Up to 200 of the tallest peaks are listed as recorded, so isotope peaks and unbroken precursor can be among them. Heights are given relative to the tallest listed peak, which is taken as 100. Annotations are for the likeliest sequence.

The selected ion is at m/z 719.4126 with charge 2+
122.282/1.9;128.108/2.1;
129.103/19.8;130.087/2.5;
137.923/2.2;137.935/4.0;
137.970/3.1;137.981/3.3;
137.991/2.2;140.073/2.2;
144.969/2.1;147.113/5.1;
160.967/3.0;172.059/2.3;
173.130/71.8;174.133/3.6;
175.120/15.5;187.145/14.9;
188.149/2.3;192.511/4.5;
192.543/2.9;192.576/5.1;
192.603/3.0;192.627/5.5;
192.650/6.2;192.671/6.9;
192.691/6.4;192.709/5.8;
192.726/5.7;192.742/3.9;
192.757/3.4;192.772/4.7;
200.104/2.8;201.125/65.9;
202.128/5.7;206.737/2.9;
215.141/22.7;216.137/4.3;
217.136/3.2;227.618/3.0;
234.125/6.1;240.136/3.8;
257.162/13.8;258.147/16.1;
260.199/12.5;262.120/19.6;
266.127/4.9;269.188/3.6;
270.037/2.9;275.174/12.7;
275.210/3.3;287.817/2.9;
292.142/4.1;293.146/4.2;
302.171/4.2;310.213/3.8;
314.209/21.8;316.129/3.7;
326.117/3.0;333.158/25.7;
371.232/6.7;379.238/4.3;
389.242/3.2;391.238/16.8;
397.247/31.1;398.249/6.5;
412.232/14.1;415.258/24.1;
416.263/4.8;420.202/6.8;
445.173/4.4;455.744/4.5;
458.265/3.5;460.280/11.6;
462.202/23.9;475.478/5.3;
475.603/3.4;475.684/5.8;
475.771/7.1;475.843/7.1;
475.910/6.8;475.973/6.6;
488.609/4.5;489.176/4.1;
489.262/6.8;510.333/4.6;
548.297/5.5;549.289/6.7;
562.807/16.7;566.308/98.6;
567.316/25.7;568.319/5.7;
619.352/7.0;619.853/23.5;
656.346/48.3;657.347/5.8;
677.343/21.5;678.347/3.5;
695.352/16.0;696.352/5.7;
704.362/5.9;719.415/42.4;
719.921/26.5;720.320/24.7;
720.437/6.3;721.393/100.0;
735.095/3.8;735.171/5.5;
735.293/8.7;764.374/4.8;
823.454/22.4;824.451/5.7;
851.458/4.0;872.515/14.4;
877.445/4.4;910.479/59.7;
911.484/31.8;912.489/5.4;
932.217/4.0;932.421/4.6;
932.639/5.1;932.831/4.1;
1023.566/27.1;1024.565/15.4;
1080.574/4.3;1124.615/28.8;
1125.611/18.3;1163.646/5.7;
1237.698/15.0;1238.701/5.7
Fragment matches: 129.10: y(1)-H2O; 130.09: y(1)-NH3; 147.11: y(1); 173.13: a(2); 174.13: a(2) iso1; 187.15: LT-CO internal; 188.15: LT-CO internal iso1; 201.13: b(2); 202.13: b(2) iso1; 215.14: LT internal; 216.14: SK internal; 257.16: y(2)-H2O; 258.15: y(2)-NH3; 266.13: HQ internal; 275.17: y(2); 292.14: PGH internal; 302.17: TLS internal; 314.21: b(3); 397.25: b(4)-H2O; 398.25: b(4)-H2O iso1; 412.23: y(3); 415.26: b(4); 416.26: b(4) iso1; 420.20: PGHQ internal; 455.74: y(8)++; 458.27: LSKE internal; 510.33: b(5)-H2O; 562.81: y(10)++; 566.31: y(5); 567.32: y(5) iso1; 568.32: y(5) iso2; 619.35: y(11)++; 677.34: y(6)-H2O; 678.35: y(6)-H2O iso1; 695.35: y(6); 696.35: y(6) iso1; 719.42: prec++; 719.92: prec++ iso1; 823.45: y(7); 824.45: y(7) iso1; 872.52: b(8); 910.48: y(8); 911.48: y(8) iso1; 912.49: y(8) iso2; 1023.57: y(9); 1024.57: y(9) iso1; 1124.62: y(10); 1125.61: y(10) iso1; 1163.65: b(11); 1237.70: y(11); 1238.70: y(11) iso1
Candidates, best first:
- SILTLSKEPGHQK (prob. 0.99)
Modified residues: none
Formula: C63H108N18O20
Calculated mass: 1436.7987 Da
Share of listed intensity explained: 60%
Source protein: Structure-specific endonuclease subunit SLX4 (SLX4, Q8IY92)
Residues: 1087-1099
Organism: Homo sapiens

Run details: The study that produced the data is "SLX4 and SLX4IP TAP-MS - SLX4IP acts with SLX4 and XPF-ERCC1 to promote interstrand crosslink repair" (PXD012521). In terms of species, the sample is from Homo sapiens. Sample details: strain: HEK293T; material: cells; treatment: untreated; extract: tandem affinity purification (streptavidin and S-protein beads). The digestion used trypsin. MS instrument: Q Exactive | fragmentation: HCD.